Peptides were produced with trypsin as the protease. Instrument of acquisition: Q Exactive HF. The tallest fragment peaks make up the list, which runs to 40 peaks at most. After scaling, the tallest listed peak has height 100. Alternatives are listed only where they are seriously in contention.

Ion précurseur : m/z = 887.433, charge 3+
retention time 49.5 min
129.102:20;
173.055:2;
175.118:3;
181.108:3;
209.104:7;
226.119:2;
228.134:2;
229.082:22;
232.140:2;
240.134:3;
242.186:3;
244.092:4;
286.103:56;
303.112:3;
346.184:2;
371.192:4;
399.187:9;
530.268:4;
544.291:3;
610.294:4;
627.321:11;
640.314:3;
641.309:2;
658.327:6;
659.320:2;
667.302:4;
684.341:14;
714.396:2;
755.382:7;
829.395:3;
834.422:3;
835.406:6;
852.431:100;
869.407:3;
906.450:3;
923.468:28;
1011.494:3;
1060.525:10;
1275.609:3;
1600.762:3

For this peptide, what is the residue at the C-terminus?
Arginine, written R.

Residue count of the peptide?
26 residues long.

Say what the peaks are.
173.06 internal-DG; 175.12 y1; 181.11 internal-HA-28; 209.10 internal-HA; 226.12 internal-PAG; 228.13 internal-NL; 229.08 b2; 232.14 y2; 240.13 internal-APA; 242.19 internal-LK; 244.09 internal-NE; 286.10 b3; 303.11 internal-MGN; 346.18 y3; 371.19 a4; 399.19 b4; 530.27 y5; 610.29 y6-17; 627.32 y6; 640.31 b6-18; 658.33 b6; 684.34 y7; 755.38 y8; 834.42 y9-18; 835.41 y9-17; 852.43 y9; 869.41 b16^2; 906.45 y10-17; 923.47 y10; 1011.49 b10-18; 1060.53 y11; 1275.61 y13; 1600.76 b15

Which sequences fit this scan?
(+42.01)-ADGLKMGNLSLNESQHAPAGPPSNGR 99%

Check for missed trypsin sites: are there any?
n = 1; after K5.